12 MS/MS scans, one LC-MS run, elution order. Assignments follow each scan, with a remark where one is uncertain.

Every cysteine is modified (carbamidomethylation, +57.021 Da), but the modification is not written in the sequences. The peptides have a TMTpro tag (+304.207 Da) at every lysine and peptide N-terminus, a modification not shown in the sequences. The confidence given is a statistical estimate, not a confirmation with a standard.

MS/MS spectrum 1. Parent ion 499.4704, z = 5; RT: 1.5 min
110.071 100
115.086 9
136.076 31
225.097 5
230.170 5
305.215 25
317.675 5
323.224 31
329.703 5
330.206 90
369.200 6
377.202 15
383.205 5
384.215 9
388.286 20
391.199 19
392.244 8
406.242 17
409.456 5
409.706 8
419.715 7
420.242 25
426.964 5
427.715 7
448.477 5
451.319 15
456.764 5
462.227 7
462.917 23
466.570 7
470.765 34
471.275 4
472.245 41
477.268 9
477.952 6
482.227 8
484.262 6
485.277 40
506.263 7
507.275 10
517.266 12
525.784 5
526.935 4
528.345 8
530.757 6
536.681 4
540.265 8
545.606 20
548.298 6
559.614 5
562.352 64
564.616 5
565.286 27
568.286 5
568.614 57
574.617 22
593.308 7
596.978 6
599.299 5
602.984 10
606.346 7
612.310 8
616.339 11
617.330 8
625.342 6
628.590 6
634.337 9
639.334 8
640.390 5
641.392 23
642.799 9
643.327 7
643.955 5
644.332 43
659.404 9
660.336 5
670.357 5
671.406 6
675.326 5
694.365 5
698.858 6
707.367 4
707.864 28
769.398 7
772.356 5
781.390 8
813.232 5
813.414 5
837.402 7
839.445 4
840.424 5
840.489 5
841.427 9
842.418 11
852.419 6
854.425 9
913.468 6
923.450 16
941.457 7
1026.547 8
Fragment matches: 110.071 -> imm. H, 136.076 -> imm. Y, 225.097 -> internal SH, 305.215 -> cleaved tag, 330.206 -> y3++, 369.200 -> b7+++, 391.199 -> b4++, 392.244 -> a1, 420.242 -> b1, 451.319 -> y1, 472.245 -> b10+++, 507.275 -> b2, 545.606 -> b12+++, 562.352 -> y2, 574.617 -> b13+++, 612.310 -> b14+++, 616.339 -> a3, 617.330 -> y14+++, 634.337 -> internal PARTAH, 639.334 -> b9++, 641.392 -> y3-H2O, 644.332 -> b3, 659.404 -> y3, 698.858 -> b10-H2O++, 707.864 -> b10++, 781.390 -> b4, 852.419 -> b13-H2O++
Likeliest peptide: DSHHPARTAHYGSLPQ(-17.03)K (prob. 75%)

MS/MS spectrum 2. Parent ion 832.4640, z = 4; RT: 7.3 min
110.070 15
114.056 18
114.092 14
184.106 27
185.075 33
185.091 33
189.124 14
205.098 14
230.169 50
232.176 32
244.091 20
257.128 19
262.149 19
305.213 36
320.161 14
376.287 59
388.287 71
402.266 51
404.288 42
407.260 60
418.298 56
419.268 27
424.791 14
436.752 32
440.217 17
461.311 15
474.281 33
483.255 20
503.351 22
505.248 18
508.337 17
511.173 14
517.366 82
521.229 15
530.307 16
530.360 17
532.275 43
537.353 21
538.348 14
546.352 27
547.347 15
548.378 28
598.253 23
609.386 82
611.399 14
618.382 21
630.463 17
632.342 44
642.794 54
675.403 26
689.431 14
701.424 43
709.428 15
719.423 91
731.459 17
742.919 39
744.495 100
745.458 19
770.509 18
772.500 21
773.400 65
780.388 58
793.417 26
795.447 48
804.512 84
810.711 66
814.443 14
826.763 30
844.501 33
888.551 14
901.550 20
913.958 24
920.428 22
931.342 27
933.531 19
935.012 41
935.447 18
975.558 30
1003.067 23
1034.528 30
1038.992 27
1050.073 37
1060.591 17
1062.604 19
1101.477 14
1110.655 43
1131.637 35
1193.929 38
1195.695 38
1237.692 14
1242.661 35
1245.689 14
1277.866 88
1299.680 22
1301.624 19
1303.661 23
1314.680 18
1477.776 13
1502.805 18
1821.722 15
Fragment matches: 305.213 -> cleaved tag, 418.298 -> b1, 517.366 -> b2, 538.348 -> y2, 609.386 -> y3, 630.463 -> b3, 632.342 -> y10++, 744.495 -> b4, 795.447 -> y5, 888.551 -> b6, 975.558 -> y13-NH3++, 1060.591 -> b8, 1131.637 -> b9, 1245.689 -> y10-H2O
Likeliest peptide: LVINSGN(+0.98)GAVEDRKPSGLNGEASK selected as M+1 (prob. 75%)

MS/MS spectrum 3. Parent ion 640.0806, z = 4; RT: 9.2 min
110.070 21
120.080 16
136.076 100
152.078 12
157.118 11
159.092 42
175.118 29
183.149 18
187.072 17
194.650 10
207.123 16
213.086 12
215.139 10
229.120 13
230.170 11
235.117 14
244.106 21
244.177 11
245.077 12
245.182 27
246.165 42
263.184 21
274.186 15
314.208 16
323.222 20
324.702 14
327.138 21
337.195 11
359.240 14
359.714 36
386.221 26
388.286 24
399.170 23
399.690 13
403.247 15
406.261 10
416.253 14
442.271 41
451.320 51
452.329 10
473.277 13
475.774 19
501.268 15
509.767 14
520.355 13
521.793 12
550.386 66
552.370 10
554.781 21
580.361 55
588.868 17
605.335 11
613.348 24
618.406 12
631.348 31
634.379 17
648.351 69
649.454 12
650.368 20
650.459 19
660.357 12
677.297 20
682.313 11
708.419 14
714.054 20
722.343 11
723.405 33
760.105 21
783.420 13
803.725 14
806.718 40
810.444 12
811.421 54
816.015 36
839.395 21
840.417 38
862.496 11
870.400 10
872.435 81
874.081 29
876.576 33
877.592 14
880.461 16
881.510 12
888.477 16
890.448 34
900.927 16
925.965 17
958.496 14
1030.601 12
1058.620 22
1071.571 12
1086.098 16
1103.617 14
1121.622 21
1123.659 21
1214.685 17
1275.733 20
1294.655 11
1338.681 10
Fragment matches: 110.070 -> imm. H, 136.076 -> imm. Y, 159.092 -> imm. W, 359.714 -> b3++, 416.253 -> b4++, 442.271 -> b1, 451.320 -> y1, 580.361 -> y2, 605.335 -> b2, 708.419 -> y3, 1103.617 -> b7
Likeliest peptide: HYLLSQGWWDEEQEK selected as M+1 (prob. 90%)
Modified residues: only the fixed ones
Molecular formula: C105[13C]14H172N24[15N]4O34
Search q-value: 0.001
Protein: 2-oxoisovalerate dehydrogenase subunit alpha, mitochondrial (BCKDHA, P12694)

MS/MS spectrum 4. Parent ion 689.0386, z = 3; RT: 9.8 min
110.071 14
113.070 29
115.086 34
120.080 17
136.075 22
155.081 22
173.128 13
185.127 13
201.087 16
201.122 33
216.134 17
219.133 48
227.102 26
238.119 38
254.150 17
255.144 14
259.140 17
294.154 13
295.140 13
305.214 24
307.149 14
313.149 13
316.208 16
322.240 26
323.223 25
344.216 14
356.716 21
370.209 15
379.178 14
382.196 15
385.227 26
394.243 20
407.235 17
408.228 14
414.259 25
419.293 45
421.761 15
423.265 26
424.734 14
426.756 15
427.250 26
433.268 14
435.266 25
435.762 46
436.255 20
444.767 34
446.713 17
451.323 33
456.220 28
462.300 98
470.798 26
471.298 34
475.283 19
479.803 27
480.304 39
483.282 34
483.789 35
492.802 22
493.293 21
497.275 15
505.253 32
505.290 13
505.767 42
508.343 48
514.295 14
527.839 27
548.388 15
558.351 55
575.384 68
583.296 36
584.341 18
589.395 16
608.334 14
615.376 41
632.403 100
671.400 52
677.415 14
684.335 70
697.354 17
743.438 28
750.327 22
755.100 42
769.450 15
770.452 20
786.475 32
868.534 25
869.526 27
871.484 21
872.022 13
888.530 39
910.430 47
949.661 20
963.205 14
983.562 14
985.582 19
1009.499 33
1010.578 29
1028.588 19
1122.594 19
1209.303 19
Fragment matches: 136.075 -> imm. Y, 305.214 -> cleaved tag, 436.255 -> b1, 451.323 -> y1, 508.343 -> y2, 583.296 -> b2, 671.400 -> y3, 684.335 -> b3, 871.484 -> y5, 910.430 -> b5, 1009.499 -> b6, 1122.594 -> b7
Likeliest peptide: MM(+15.99)TPEVLAEAYGK selected as M+1 (prob. 95%)
Modified residues: oxidation on M2
Molecular formula: C79[13C]14H152N16[15N]4O27S2
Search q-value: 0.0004
Protein: 5'-nucleotidase domain-containing protein 1 (NT5DC1, Q5TFE4)

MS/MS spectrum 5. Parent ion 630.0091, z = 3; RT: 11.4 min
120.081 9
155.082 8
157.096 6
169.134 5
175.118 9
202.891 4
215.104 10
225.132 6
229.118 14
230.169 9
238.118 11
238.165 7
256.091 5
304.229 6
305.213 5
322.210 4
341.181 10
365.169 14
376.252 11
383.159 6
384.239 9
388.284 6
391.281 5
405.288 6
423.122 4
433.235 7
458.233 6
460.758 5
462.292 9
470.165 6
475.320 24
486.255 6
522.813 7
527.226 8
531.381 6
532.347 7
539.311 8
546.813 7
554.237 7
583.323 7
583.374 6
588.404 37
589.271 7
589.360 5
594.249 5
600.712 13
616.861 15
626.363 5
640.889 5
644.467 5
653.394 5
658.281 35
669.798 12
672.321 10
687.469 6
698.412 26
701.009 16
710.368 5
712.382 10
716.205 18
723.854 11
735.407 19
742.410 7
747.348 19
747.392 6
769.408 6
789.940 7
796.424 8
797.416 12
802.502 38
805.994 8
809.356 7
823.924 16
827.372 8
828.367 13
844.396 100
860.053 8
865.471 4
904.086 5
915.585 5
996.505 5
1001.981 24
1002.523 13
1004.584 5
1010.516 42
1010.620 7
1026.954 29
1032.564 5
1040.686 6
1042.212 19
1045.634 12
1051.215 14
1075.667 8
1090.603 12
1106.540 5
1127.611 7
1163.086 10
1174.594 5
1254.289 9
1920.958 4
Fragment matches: 175.118 -> y1, 305.213 -> cleaved tag, 365.169 -> y7-H2O++, 376.252 -> b1, 458.233 -> y4, 475.320 -> b2, 588.404 -> b3, 589.271 -> y5, 672.321 -> y6-H2O, 687.469 -> b4, 747.348 -> y7, 802.502 -> b5, 827.372 -> y8-NH3, 844.396 -> y8, 915.585 -> b6
Likeliest peptide: AVLVDLEPGTMD(-18.01)SVR (prob. 45%) or AVLVDLEPGTMDS(-18.01)VR (prob. 40%)

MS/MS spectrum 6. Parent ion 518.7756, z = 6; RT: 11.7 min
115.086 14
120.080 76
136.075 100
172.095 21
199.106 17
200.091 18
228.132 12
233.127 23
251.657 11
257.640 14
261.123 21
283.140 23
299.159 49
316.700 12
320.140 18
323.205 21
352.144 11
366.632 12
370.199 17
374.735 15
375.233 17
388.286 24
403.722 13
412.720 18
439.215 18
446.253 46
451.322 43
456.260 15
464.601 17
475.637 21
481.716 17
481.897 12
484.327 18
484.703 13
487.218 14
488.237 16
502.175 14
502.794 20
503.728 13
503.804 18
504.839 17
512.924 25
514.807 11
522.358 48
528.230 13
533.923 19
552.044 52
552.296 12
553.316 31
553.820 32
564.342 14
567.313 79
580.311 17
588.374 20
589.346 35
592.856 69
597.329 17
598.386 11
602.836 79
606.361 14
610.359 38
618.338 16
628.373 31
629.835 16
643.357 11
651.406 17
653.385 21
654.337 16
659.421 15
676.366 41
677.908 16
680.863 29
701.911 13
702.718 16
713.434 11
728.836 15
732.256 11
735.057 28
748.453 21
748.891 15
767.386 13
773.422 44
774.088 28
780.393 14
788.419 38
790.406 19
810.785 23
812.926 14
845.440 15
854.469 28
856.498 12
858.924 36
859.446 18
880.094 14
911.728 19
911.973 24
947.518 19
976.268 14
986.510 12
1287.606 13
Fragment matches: 120.080 -> imm. F, 136.075 -> imm. Y, 283.140 -> internal PQG, 374.735 -> y4++, 375.233 -> y4++ isotope, 446.253 -> b5++, 451.322 -> y1, 456.260 -> y5++, 487.218 -> internal PYPE, 502.794 -> b6++, 522.358 -> y2, 567.313 -> b7++, 602.836 -> b8++, 651.406 -> y3, 676.366 -> b9++, 748.453 -> y4, 748.891 -> b10-H2O++, 858.924 -> b12++
Likeliest peptide: RGPFELEAFYSDPQGVPYPEAK selected as M+2 (prob. 99%)
Modified residues: only the fixed ones
Molecular formula: C132[13C]14H215N29[15N]4O41
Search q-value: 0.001
Protein: Heat shock protein 105 kDa (HSPH1, Q92598)

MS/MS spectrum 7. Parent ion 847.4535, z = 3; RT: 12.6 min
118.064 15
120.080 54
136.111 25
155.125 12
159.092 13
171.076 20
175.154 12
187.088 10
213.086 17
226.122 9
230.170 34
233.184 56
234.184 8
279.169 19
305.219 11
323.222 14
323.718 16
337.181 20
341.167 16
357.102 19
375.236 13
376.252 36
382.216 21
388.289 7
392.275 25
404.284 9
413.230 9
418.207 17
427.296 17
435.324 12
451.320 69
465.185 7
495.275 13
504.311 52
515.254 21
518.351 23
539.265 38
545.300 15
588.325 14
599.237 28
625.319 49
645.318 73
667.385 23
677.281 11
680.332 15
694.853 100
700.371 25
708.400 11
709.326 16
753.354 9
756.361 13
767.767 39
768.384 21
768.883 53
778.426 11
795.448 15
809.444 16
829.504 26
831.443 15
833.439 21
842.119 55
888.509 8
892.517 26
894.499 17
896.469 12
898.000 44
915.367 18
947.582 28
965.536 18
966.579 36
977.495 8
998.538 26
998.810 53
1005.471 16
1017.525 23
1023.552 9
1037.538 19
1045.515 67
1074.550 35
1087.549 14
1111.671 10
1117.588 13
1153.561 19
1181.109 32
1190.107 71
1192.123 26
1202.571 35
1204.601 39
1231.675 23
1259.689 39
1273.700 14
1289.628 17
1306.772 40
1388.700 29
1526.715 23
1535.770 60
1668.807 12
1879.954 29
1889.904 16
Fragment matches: 120.080 -> imm. F, 376.252 -> b1, 451.320 -> y1, 504.311 -> b2, 708.400 -> b4, 778.426 -> y4-NH3, 795.448 -> y4, 809.444 -> b5, 1074.550 -> y16-NH3++, 1289.628 -> b9, 1388.700 -> b10, 1535.770 -> b11
Likeliest peptide: AQGFTEDTIVFLPQTDK plus a sodium ion in place of a proton (+21.982 Da), site not determined (prob. 90%)
Protein: Prostaglandin-H2 D-isomerase (PTGDS, P41222)

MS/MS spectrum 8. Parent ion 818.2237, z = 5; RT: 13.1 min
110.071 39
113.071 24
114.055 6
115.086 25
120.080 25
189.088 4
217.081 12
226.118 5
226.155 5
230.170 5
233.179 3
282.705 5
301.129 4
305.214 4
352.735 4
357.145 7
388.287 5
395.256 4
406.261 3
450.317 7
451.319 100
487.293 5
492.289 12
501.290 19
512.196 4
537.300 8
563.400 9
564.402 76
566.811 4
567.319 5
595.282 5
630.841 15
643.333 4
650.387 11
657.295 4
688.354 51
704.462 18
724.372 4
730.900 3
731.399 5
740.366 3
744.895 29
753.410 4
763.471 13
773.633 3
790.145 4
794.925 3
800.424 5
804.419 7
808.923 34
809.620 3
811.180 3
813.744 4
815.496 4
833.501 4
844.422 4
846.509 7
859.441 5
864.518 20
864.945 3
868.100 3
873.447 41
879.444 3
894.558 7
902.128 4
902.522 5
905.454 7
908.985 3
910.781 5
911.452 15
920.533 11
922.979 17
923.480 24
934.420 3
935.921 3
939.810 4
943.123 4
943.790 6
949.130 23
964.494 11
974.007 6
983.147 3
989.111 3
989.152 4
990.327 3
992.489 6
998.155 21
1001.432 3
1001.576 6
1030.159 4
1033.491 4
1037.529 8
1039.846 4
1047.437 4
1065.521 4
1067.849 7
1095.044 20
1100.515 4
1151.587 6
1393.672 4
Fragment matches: 110.071 -> imm. H, 120.080 -> imm. F, 189.088 -> internal SE-CO, 217.081 -> internal SE, 282.705 -> y2++, 301.129 -> internal HY, 305.214 -> cleaved tag, 406.261 -> b1, 451.319 -> y1, 492.289 -> b6-H2O++, 501.290 -> b6++, 537.300 -> b2, 564.402 -> y2, 566.811 -> b7++, 630.841 -> b8++, 650.387 -> b3, 688.354 -> b9++, 744.895 -> b10++, 763.471 -> b4, 808.923 -> b11++, 813.744 -> b18+++, 846.509 -> b5-H2O, 864.518 -> b5, 868.100 -> b19+++, 873.447 -> b12++, 922.979 -> b13++, 923.480 -> b13++ isotope, 964.494 -> b14-H2O++, 1001.576 -> b6, 1037.529 -> b15++, 1095.044 -> b16++, 1151.587 -> b17++
Likeliest peptide: TMLITHMQDLQEVTQDLHYEN(+0.98)FRSERLK selected as M+2 (prob. 60%) or TMLITHMQDLQEVTQDLHYENFRSERLK selected as M+3 (prob. 25%)
Protein: Septin-2 (SEPTIN2, Q15019)

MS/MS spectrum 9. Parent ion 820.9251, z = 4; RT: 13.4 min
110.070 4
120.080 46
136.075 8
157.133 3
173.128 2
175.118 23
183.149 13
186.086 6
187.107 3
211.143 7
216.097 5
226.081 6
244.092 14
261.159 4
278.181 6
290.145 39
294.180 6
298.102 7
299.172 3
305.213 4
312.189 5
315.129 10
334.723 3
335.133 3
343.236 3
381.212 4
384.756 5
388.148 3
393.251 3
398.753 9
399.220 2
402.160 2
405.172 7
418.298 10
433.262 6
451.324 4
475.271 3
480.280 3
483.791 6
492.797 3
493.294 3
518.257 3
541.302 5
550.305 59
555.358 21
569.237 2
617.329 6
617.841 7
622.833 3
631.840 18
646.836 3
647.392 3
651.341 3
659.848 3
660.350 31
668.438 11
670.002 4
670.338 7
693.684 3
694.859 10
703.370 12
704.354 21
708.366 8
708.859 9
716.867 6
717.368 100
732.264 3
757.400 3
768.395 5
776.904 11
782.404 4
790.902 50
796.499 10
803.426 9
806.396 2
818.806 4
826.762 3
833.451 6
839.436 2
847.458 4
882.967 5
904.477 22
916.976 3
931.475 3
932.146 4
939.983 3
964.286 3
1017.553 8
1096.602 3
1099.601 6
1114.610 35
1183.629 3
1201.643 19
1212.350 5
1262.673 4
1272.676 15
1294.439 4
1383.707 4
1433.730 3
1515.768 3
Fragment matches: 110.070 -> imm. H, 120.080 -> imm. F, 136.075 -> imm. Y, 175.118 -> y1, 183.149 -> internal PL-CO, 186.086 -> internal AN, 187.107 -> internal VS, 211.143 -> internal PL, 216.097 -> internal QS, 226.081 -> internal NE-H2O, 244.092 -> internal NE, 261.159 -> internal FL, 278.181 -> b2++, 290.145 -> y2, 294.180 -> internal PLT-H2O, 299.172 -> internal LAN, 305.213 -> cleaved tag, 312.189 -> internal PLT, 315.129 -> internal ANE, 334.723 -> b3++, 335.133 -> internal YGN, 388.148 -> y3-NH3, 398.753 -> b4++, 399.220 -> internal SPLT, 402.160 -> internal NEAS, 405.172 -> y3, 418.298 -> b1, 433.262 -> b5-H2O++, 483.791 -> b6-H2O++, 492.797 -> b6++, 493.294 -> b6++ isotope, 518.257 -> y4, 541.302 -> b7-H2O++, 550.305 -> b7++, 555.358 -> b2, 617.329 -> y5, 622.833 -> b8-H2O++, 631.840 -> b8++, 651.341 -> b9-H2O++, 660.350 -> b9++, 668.438 -> b3, 704.354 -> y6, 708.366 -> b10-H2O++, 708.859 -> b10-NH3++, 717.368 -> b10++, 790.902 -> b11++, 796.499 -> b4, 803.426 -> y7, 882.967 -> b13++, 904.477 -> y8, 931.475 -> b14-NH3++, 939.983 -> b14++, 1017.553 -> y9, 1096.602 -> y10-H2O, 1099.601 -> b7, 1114.610 -> y10, 1183.629 -> y11-H2O, 1201.643 -> y11, 1262.673 -> b8, 1272.676 -> y12, 1383.707 -> y13-H2O, 1433.730 -> b10, 1515.768 -> y14
Likeliest peptide: LHLQSTDYGNFLANEASPLTVSVIDDR selected as M+1 (prob. 99%)
Modified residues: only the fixed ones
Molecular formula: C138[13C]7H228N36[15N]2O48
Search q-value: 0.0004
Protein: V-type proton ATPase subunit d 1 (ATP6V0D1, P61421)

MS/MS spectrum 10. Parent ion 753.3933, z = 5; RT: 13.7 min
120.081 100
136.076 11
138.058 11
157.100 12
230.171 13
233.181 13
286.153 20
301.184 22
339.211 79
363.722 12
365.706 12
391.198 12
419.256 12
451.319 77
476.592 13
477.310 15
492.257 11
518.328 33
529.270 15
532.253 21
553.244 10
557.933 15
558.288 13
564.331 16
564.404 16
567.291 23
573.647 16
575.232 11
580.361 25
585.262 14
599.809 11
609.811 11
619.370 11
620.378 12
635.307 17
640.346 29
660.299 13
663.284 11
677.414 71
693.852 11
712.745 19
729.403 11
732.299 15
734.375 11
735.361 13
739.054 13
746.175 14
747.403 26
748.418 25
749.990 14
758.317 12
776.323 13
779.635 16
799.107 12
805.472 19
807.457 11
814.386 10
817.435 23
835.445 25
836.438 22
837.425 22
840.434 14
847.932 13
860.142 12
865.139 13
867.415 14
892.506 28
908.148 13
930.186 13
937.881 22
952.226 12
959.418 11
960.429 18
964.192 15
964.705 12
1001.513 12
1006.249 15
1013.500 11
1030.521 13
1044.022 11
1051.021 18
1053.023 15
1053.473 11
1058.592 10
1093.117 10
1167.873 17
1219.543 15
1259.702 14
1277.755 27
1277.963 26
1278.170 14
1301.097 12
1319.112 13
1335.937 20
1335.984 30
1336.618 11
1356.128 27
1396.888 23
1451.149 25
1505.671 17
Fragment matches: 120.081 -> imm. F, 339.211 -> y3++, 419.256 -> b1, 451.319 -> y1, 518.328 -> b2, 580.361 -> y2, 619.370 -> b3, 620.378 -> b3 isotope, 677.414 -> y3, 747.403 -> y11-NH3++, 748.418 -> b4, 805.472 -> y5, 807.457 -> a5, 817.435 -> b5-H2O, 835.445 -> b5, 892.506 -> y6, 1001.513 -> b7-H2O
Likeliest peptide: NVTESPSFSAGDNPPVLFSSDFRISGAPEK selected as M+2 (prob. 90%)
Modified residues: only the fixed ones
Molecular formula: C155[13C]14H260N38[15N]4O54
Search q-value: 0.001
Protein: Myelin-associated glycoprotein (MAG, P20916)

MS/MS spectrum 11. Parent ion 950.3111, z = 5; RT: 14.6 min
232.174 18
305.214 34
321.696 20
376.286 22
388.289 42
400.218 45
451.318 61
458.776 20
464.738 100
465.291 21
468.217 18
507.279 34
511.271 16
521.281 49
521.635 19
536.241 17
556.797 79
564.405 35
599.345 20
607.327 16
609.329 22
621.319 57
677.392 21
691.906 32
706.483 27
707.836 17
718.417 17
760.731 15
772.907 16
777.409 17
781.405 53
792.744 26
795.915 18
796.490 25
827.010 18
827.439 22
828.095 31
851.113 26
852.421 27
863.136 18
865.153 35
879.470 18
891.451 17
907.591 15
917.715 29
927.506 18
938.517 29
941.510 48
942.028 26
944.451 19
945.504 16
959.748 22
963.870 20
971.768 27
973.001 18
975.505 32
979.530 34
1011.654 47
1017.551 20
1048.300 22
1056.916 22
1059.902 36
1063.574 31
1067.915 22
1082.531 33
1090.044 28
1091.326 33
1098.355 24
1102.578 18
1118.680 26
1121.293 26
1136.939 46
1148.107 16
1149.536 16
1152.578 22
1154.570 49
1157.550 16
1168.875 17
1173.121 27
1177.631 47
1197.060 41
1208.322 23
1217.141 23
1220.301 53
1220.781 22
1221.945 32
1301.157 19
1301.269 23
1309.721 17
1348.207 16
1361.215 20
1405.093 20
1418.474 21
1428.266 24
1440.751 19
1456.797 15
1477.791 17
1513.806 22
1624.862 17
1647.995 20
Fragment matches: no ion series assigned
Likeliest peptide: no peptide assigned

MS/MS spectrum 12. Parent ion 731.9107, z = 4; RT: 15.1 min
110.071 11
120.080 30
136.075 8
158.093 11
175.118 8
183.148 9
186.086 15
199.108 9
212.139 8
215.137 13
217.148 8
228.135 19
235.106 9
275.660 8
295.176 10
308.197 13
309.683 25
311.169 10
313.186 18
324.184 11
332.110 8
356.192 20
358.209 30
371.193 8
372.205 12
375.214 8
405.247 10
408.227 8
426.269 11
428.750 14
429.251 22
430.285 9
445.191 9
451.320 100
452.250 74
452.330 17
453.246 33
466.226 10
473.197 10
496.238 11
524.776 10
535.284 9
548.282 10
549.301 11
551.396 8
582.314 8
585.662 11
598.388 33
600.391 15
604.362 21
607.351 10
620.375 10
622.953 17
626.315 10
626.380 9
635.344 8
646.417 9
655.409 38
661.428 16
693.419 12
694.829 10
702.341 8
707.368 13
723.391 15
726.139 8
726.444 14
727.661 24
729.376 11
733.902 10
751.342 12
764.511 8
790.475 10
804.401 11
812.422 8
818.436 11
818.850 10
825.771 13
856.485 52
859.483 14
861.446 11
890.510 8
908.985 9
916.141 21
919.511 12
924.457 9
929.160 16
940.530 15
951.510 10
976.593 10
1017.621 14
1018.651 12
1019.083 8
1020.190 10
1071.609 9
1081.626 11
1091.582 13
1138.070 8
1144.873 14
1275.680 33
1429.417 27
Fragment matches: 120.080 -> imm. F, 308.197 -> internal PPL, 313.186 -> internal LAGA, 371.193 -> internal ALN(+0.98)A, 405.247 -> internal PPPL, 451.320 -> y1, 452.250 -> b1, 549.301 -> b2, 598.388 -> y2, 655.409 -> y3, 726.444 -> y4, 727.661 -> precursor-NH3++++, 856.485 -> b5, 1091.582 -> b18-NH3++
Likeliest peptide: M(+15.99)PPPLPTRVDFSLAGALN(+0.98)AGFK (prob. 55%) or M(+15.99)PPPLPTRVDFSLAGALNAGFK selected as M+1 (prob. 35%)
Protein: Glial fibrillary acidic protein (GFAP, P14136)

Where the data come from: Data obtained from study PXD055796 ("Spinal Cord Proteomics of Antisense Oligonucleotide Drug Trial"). The sample was obtained from Homo sapiens. Sample conditions: run type: fraction series; material: spinal cord tissue; extract: high-pH reversed-phase peptide fraction; fraction: 86. Digestion was done with trypsin. Spectra from Orbitrap Astral, fragmentation method HCD.